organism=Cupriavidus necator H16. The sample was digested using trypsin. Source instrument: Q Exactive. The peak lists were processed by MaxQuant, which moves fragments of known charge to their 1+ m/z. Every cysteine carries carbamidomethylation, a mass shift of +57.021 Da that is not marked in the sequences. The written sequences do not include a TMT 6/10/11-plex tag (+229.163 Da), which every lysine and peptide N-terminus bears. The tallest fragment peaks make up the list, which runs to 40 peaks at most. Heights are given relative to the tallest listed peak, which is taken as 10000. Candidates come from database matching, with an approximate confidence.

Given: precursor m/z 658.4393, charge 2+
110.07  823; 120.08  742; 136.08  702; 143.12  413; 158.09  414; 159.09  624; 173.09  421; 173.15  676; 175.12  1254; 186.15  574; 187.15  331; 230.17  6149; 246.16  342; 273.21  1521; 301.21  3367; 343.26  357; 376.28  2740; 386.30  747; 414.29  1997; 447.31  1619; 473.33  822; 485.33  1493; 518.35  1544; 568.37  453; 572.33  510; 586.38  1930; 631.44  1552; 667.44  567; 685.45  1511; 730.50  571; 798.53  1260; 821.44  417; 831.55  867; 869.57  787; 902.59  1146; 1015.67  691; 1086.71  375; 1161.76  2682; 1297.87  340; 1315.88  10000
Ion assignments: {"376.28": "y1 +K", "447.31": "y2 +A", "518.35": "y3 +A", "631.44": "y4 +L", "730.50": "y5 +V", "831.55": "y6 +T", "902.59": "y7 +A", "1015.67": "y8 +I", "301.21": "b1 +A", "414.29": "b2 +I", "485.33": "b3 +A", "586.38": "b4 +T", "685.45": "b5 +V", "798.53": "b6 +L", "869.57": "b7 +A", "568.37": "b4-18", "667.44": "b5-18", "273.21": "a1", "386.30": "a2", "1315.88": "p", "173.09": "AT internal", "230.17": "intact tag"}
Rank 1: AIATVLAAK (almost certain, 99%)
Modified residues: only the fixed ones; Formula: C55[13C]8H112N12[15N]2O15; Calculated monoisotopic mass: 1314.8641 Da; Share of listed intensity explained: 78%; Backbone bonds with an ion: 8 of 8; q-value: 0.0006; Neutral mass: 1314.864 Da